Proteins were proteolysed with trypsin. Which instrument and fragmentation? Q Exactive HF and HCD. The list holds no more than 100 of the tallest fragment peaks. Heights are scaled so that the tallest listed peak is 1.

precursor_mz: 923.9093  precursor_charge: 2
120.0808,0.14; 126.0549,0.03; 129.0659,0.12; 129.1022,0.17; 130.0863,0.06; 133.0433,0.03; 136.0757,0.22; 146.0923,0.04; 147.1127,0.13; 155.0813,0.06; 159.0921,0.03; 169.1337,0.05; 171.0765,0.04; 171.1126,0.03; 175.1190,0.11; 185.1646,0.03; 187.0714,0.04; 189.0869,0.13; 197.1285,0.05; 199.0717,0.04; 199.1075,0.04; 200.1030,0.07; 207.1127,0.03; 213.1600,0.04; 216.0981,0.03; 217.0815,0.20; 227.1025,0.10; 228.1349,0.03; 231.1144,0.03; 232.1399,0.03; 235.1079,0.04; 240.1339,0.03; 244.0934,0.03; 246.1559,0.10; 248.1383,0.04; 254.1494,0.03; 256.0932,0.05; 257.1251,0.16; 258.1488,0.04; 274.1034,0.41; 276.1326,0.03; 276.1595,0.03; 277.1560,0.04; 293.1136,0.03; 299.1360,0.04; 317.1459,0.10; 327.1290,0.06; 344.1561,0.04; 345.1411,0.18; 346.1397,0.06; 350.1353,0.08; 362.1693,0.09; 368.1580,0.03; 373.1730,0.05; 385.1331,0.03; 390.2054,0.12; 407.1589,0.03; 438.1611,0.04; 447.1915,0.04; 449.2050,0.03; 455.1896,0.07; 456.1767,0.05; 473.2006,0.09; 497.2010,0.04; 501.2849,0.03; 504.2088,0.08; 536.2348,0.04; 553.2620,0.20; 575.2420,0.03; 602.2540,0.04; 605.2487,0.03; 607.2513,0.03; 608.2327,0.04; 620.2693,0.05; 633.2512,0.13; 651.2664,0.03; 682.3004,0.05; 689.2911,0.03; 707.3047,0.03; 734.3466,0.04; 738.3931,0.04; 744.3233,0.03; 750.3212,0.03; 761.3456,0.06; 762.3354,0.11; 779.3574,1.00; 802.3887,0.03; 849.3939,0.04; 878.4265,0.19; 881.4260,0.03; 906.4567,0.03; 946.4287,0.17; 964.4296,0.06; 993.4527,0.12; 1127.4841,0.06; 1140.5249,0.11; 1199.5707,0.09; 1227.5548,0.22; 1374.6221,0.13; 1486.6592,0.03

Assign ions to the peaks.
147.11 y1 +K, 276.16 y2 +E, 553.26 y4 +YN, 682.30 y5 +E, 779.36 y6 +P, 878.43 y7 +V, 993.45 y8 +D, 1140.52 y9 +F, 1227.55 y10 +S, 1374.62 y11 +F, 217.08 b2 +SE, 274.10 b3 +G, 345.14 b4 +A, 473.20 b5 +Q, 620.27 b6 +F, 707.30 b7 +S, 129.10 y1-18, 130.09 y1-17, 258.15 y2-18, 373.17 y3-17, 536.23 y4-17, 761.35 y6-18, 762.34 y6-17, 199.07 b2-18, 256.09 b3-18, 327.13 b4-18, 455.19 b5-18, 456.18 b5-17, 602.25 b6-18, 689.29 b7-18, 189.09 a2, 317.15 a4, 129.07 int(GA), 169.13 int(VP-28), 187.07 int(EG), 197.13 int(VP), 199.11 int(PE-28), 200.10 int(AQ), 207.11 int(FS-28), 216.10 int(NE-28), 227.10 int(PE), 235.11 int(FS), 244.09 int(NE), 248.14 int(QF-28), 257.13 int(GAQ), 276.13 int(QF), 293.11 int(EY), 350.14 int(SFD), 362.17 int(FDV), 407.16 int(EYN), 449.21 int(SFDV), 497.20 int(FSFD), 504.21 int(PEYN), 633.25 int(PEYNE), 120.08 imm(F), 136.08 imm(Y)

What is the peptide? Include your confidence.
SEGAQFSFDVPEYNEK
ID confidence: very strong, 99%
Other possibilities: none found

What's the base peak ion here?
mz=779.3574; ion=y6; description=the last 6 residues (PEYNEK), charge 1+

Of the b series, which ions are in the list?
b2, b3, b4, b5, b6 and b7.

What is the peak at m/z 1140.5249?
The signal at m/z 1140.5249 corresponds to y9, namely the last 9 residues (FDVPEYNEK), charge 1+.